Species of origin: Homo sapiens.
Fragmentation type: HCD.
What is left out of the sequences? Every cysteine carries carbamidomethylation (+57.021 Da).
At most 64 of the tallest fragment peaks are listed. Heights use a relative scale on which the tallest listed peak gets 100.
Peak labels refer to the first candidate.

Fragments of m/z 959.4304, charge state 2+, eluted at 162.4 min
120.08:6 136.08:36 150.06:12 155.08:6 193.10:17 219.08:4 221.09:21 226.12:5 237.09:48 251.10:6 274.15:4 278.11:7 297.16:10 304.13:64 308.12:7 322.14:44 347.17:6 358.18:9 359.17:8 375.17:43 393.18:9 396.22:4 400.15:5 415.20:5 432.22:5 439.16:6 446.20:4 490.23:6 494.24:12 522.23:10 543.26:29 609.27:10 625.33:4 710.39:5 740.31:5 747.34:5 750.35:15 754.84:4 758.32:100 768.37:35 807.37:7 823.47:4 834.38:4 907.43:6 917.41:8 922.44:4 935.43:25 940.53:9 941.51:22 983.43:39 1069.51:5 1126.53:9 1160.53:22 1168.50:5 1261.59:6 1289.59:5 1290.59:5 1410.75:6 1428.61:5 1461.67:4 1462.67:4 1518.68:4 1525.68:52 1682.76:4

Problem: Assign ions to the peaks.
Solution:
ion	m/z
y1	150.06
y2	237.09
y3	400.15
y7	758.32
y9	983.43
y11	1168.50
y13	1428.61
y14	1525.68
b2	221.09
b3	322.14
b4	393.18
b5	490.23
b7	750.35
b8	807.37
b9	935.43
b11	1160.53
b14	1461.67
y2-H2O	219.08
y4-H2O	439.16
y7-H2O	740.31
b3-H2O	304.13
b4-H2O	375.17
b9-H2O	917.41
a2	193.10
a9	907.43
internal PG	155.08
internal QP	226.12
internal YS	251.10
internal GYS	308.12
internal PPY	358.18
internal PGFG	359.17
internal PPYG	415.20
internal PYGQ	446.20
internal PGFGY	522.23
internal PPYGQ	543.26
internal PGFGYS	609.27
imm(F)	120.08
imm(Y)	136.08
b14 isotope	1462.67

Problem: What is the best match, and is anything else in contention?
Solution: GYTAPPYGQPQPGFGYSM
Conf.: 99%

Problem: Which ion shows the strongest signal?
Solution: At m/z 758.32: y7, corresponding to the last 7 residues (PGFGYSM), charge 1+.

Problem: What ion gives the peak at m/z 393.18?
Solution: m/z 393.18 represents b4, namely the first 4 residues (GYTA), charge 1+.

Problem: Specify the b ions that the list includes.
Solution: b2, b3, b4, b5, b7, b8, b9, b11 and b14.

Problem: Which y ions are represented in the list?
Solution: y1, y2, y3, y7, y9, y11, y13 and y14.